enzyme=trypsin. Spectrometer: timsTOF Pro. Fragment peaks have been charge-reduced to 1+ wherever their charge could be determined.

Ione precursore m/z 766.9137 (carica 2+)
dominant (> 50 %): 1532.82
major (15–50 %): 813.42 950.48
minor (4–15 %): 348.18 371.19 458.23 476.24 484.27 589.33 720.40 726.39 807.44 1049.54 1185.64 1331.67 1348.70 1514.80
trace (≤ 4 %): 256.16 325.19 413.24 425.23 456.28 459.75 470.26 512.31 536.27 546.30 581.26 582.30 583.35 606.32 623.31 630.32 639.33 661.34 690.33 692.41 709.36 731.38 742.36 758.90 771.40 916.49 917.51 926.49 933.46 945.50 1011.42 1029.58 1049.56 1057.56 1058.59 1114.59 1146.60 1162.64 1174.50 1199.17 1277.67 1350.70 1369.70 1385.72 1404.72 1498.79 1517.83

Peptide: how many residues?
14 residues in total.

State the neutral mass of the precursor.
It comes to 1531.813 Da, via (m/z − 1.00728) × 2.

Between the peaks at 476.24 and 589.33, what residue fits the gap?
The distance between the peaks is 113.09, which fits the residue mass of leucine or isoleucine (L/I), 113.08.

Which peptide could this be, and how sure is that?
ALADLVHSHIQSNK (99%)

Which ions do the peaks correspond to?
348.18,y3
476.24,y4
589.33,y5
726.39,y6
813.42,y7
950.48,y8
1049.54,y9
1162.64,y10
1277.67,y11
639.33,y11^2
1348.70,y12
731.38,y13^2
256.16,b3
371.19,b4
484.27,b5
583.35,b6
720.40,b7
807.44,b8
1057.56,b10
1185.64,b11
458.23,y4-H2O
709.36,y6-NH3
933.46,y8-NH3
630.32,y11-H2O^2
1331.67,y12-NH3
926.49,b9-H2O
1369.70,b13-NH3
456.28,a5
692.41,a7
1029.58,a10
1532.82,parent
413.24,internal-LADL

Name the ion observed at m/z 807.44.
That peak, m/z 807.44, is b8: the first 8 residues (ALADLVHS), charge 1+.

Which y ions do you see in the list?
y3, y4, y5, y6, y7, y8, y9, y10, y11, y12 and y13.